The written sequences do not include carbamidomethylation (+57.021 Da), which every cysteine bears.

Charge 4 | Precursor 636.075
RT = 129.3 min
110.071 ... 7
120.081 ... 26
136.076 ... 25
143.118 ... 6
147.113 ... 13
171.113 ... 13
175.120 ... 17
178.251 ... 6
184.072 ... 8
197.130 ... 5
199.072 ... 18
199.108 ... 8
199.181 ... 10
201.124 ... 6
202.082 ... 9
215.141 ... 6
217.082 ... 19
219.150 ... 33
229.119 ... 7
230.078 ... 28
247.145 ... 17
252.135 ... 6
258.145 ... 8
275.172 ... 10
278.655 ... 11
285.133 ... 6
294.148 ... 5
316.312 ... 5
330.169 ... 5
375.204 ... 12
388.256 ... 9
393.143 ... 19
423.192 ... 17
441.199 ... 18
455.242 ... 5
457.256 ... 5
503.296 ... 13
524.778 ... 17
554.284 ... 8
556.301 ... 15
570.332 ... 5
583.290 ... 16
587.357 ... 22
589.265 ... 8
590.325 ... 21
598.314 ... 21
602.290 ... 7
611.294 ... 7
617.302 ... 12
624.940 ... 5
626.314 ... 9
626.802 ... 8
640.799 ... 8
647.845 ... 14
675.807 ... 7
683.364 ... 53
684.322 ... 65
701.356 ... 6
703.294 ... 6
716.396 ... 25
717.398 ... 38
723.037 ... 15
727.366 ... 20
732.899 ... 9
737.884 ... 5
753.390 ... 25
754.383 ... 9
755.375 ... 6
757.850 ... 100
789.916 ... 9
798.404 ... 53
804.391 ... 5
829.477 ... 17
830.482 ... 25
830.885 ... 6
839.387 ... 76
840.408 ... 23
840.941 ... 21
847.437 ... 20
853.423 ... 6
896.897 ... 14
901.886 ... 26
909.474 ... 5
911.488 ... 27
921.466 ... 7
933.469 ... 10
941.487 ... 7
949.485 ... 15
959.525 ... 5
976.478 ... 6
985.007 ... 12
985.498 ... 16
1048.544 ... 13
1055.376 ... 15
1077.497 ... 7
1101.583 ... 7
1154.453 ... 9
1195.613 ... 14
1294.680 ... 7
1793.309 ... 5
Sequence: FVQPTAGFDNVAVFHLAGNPFHR 0.99
Mods: none
Calculated mass: 2540.2713 Da
Intensity explained: 32%
Source protein: Protein irg-7 (irg-7, A0A131MBU3)
Precursor neutral mass: 2540.271 Da
Matched peaks: 798.404 = y7; 683.364 = y12(2+); 219.150 = a2; 911.488 = y8; 120.081 = Imm-F; 598.314 = y10(2+); 847.437 = y15(2+); 727.366 = y6; 524.778 = y9(2+); 247.145 = b2; 175.120 = y1; 556.301 = y4; 949.485 = y17(2+); 723.037 = y20(3+); 647.845 = y11(2+); 1195.613 = y10; 1048.544 = y9; 375.204 = b3; 985.007 = y18(2+); 278.655 = y4(2+); 789.916 = y14(2+); 732.899 = y13(2+); 589.265 = int PTAGFD; 1294.680 = y11; 1077.497 = b10; 110.071 = Imm-H; 701.356 = b7; 976.478 = y18-17(2+); 455.242 = int AVFH

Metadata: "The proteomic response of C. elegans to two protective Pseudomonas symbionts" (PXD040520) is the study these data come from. organism=Caenorhabditis elegans. Experimental condition: material: whole body; genotype: wild type; treatment: Escherichia coli OP50 (control); time: 12 h post L4 (young adult); medium: peptone-free medium plates. Digestion of the proteins employed trypsin. Acquisition: HCD on Orbitrap Fusion Lumos.